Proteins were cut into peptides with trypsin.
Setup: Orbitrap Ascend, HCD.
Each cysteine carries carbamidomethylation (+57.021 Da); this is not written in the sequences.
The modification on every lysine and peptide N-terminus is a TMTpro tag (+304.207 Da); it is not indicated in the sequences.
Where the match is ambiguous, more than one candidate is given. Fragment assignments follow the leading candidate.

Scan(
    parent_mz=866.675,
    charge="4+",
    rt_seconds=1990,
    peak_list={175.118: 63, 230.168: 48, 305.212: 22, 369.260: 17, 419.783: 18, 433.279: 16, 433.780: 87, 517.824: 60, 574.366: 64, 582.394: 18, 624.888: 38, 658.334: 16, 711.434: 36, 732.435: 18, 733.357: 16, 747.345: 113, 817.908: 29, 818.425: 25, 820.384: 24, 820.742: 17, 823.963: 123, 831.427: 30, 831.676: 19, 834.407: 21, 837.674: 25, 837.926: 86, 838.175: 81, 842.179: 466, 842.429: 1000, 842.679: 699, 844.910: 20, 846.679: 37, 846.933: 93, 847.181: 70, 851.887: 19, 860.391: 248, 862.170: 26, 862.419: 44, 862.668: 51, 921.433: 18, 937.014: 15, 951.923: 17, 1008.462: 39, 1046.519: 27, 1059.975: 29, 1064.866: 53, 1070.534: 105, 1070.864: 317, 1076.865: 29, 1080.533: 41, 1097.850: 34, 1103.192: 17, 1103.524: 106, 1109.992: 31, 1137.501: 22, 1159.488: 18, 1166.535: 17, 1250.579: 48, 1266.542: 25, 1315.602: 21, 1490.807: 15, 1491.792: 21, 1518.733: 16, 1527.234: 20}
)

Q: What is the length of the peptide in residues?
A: A total of 26 residues.

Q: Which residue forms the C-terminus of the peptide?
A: Arginine (R)

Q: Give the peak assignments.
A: 842.429 is parent-H3PO4++++ isotope, 842.679 is parent-H3PO4++++ 2nd isotope, 842.179 is parent-H3PO4++++, 860.391 is y16++, 823.963 is b10-H3PO4++, 747.345 is y14++, 433.780 is b2++, 574.366 is b5++, 175.118 is y1+, 517.824 is b4++, 862.668 is parent-NH3++++ isotope, 1250.579 is y24-H3PO4++, 862.419 is parent-NH3++++, 1008.462 is y10+, 624.888 is b6++, 1109.992 is y21-H3PO4++, 862.170 is parent-H2O++++, 1266.542 is y12+, 820.384 is y8+, 305.212 is whole tag, 1137.501 is y11+, 851.887 is y16-NH3++, 732.435 is b8++, 921.433 is y9+, 1166.535 is y22-H3PO4++, 369.260 is b1++, 951.923 is y18-H3PO4++, 733.357 is y7+, 937.014 is b12-H3PO4++

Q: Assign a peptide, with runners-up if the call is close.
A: KEPAITSQNS(ph)PEAREESTSSGNVSNR - 0.98

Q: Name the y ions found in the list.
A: y1, y7, y8, y9, y10, y11, y12, y14 and y16.

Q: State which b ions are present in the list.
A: b1, b2, b4, b5, b6 and b8.